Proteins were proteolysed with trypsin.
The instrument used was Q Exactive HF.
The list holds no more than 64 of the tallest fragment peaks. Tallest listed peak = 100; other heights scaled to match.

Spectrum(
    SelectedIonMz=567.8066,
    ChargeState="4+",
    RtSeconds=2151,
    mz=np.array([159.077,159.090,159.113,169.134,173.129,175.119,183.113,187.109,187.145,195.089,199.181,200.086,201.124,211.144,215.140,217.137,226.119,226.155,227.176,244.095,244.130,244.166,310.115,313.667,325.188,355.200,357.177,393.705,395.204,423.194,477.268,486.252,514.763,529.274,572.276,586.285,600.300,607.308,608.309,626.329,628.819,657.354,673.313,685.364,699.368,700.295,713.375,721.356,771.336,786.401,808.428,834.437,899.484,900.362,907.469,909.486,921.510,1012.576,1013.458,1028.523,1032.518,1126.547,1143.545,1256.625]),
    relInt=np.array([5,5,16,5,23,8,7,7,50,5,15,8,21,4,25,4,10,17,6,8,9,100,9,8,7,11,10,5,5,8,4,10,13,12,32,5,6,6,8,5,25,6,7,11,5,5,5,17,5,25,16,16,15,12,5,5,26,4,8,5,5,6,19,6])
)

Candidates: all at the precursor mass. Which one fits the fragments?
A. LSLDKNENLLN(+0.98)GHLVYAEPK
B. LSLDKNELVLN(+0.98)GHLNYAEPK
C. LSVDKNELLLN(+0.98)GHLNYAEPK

C = LSVDKNELLLN(+0.98)GHLNYAEPK.

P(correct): 99%
Ions assigned: a2 173.129; b2-H2O 183.113; y3++ 187.109; int GH 195.089; int LL-CO 199.181; b2 201.124; y2-H2O 226.155; int LL 227.176; int NE 244.095; int DK 244.130; y2 244.166; int N(+0.98)GH 310.115; y3-H2O 355.200; int NEL 357.177; b7++ 393.705; y8++ 486.252; y9++ 514.763; y10++ 572.276; y5 607.308; y11++ 628.819; b6 657.354; y12++ 685.364; y6 721.356; b7 786.401; y7 834.437; b8 899.484; b9 1012.576; y9 1028.523; y10 1143.545; y11 1256.625